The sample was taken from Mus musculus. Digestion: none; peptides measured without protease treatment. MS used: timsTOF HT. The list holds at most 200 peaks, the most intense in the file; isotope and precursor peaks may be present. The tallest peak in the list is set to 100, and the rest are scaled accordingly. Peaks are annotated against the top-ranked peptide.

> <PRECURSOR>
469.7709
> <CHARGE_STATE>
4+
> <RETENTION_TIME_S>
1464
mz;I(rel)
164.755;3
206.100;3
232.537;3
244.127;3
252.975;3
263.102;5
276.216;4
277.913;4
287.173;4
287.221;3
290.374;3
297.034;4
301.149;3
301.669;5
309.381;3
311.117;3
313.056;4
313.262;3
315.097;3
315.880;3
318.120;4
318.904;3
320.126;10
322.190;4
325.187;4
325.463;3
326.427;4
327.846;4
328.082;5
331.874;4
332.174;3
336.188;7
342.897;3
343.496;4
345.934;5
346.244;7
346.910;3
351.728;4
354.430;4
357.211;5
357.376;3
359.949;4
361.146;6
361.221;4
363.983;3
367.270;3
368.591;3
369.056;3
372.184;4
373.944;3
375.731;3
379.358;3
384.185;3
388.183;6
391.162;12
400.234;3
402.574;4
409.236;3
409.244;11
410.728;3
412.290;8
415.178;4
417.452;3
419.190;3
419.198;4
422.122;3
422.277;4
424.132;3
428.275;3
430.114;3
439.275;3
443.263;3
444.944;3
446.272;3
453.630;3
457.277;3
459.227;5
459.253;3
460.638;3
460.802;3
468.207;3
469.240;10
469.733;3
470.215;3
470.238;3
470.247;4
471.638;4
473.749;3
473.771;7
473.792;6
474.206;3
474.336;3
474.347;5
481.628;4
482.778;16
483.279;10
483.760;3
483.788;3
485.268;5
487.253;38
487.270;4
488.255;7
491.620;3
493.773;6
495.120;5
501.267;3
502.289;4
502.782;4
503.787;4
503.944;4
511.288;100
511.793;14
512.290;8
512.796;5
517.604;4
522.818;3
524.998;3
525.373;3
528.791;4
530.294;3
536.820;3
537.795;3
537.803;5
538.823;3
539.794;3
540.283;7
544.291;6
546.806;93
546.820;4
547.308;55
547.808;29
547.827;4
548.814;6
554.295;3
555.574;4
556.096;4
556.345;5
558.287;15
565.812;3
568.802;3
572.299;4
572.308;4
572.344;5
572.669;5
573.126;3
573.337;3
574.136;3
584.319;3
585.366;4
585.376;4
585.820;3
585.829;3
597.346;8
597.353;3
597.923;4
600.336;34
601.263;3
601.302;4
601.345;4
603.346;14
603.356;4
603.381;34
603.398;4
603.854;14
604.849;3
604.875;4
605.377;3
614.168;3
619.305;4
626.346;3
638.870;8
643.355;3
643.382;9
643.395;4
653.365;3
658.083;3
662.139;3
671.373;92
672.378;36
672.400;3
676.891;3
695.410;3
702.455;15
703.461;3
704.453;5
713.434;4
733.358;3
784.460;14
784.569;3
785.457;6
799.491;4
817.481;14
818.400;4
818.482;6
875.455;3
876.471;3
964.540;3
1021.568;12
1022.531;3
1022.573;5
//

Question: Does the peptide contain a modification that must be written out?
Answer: The answer is no.

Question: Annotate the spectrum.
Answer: 511.288 y9++; 546.806 y10++; 671.373 b7+; 547.308 y10++ 13C; 487.253 b5+; 672.378 b7+ 13C; 600.336 b6+; 603.381 y5+; 547.808 y10++ 13C2; 482.778 y8++; 702.455 y6+; 511.793 y9++ 13C; 817.481 y7+; 603.346 y11++; 784.460 b8+; 391.162 int. AGFD; 1021.568 y9+; 409.244 y7++; 320.126 int. GFD; 483.279 y8++ 13C; 643.382 a7+; 512.290 y9++ 13C2; 638.870 y12++; 412.290 int. KVLA; 336.188 b7++; 488.255 b5+ 13C; 473.771 y8-H2O++; 346.244 y3+; 785.457 b8+ 13C; 388.183 b4+; 818.482 y7+ 13C; 572.344 a6+; 512.796 y9++ 13C3; 263.102 int. FD; 357.211 int. VEK; 1022.573 y9+ 13C; 474.347 y4+; 537.803 y10-H2O++; 585.376 y5-H2O+; 502.289 y9-H2O++; 322.190 y8+++; 502.782 y9-NH3++; 601.345 b6+ 13C; 351.728 y6++; 402.574 y11+++; 244.127 b5++; 530.294 b11++; 703.461 y6+ 13C; 964.540 y8+; 459.253 a5+; 400.234 y7-H2O++; 457.277 int. EKAK; 301.149 int. GDK; 653.365 b7-H2O+; 695.410 y13++

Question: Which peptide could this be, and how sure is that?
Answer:
1) SGDKVLALAGFDVEKAKK: 0.99

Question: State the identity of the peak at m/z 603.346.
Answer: The peak at m/z 603.346 comes from y11++, that is, the last 11 residues (LAGFDVEKAKK), charge 2+.

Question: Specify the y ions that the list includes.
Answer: y3, y4, y5, y6, y7, y8, y9, y10, y11, y12 and y13.